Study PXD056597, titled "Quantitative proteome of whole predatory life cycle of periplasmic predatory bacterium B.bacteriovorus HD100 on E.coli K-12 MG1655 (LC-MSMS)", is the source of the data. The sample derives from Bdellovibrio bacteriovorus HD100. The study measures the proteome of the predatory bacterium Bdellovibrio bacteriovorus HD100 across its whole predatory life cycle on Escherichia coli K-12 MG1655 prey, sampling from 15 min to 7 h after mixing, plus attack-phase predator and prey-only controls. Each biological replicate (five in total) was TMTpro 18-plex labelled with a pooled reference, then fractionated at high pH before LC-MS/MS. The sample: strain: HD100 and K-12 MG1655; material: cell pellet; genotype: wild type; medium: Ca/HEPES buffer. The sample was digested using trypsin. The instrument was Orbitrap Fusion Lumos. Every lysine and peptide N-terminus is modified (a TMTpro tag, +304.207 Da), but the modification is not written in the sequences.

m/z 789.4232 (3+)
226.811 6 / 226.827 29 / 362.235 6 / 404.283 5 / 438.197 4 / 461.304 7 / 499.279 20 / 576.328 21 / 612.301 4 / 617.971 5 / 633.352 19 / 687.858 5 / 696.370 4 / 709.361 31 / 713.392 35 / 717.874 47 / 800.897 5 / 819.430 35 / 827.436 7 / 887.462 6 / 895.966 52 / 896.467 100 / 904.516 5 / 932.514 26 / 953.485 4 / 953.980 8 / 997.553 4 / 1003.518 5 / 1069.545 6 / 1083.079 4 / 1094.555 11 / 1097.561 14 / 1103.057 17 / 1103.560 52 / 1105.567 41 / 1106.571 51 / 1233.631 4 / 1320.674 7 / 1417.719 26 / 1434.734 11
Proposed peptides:
* GVDGWIPPNEQRPPSSGIR (confidence 0.90)
Formula: C98[13C]7H165N29[15N]2O31
Calculated mass: 2365.2463 Da
Share of listed intensity explained: 64%
Backbone bonds with an ion: 8 of 18
Protein match: Lipoprotein (Bd2684, Q6MJT4)
Protein positions: 85-103
Protein's organism: Bdellovibrio bacteriovorus
Annotated peaks:
m/z 362.235: b1
m/z 438.197: PPNE internal
m/z 461.304: b2
m/z 499.279: y9++
m/z 576.328: b3
m/z 633.352: b4
m/z 696.370: y7-NH3
m/z 709.361: y13-NH3++
m/z 713.392: y7
m/z 717.874: y13++
m/z 819.430: b5
m/z 827.436: b12++
m/z 895.966: y16++
m/z 896.467: y16++ M+1
m/z 904.516: a6
m/z 932.514: b6
m/z 953.485: y17++
m/z 953.980: y17++ M+1
m/z 997.553: y9
m/z 1320.674: y12-NH3
m/z 1417.719: y13-NH3
m/z 1434.734: y13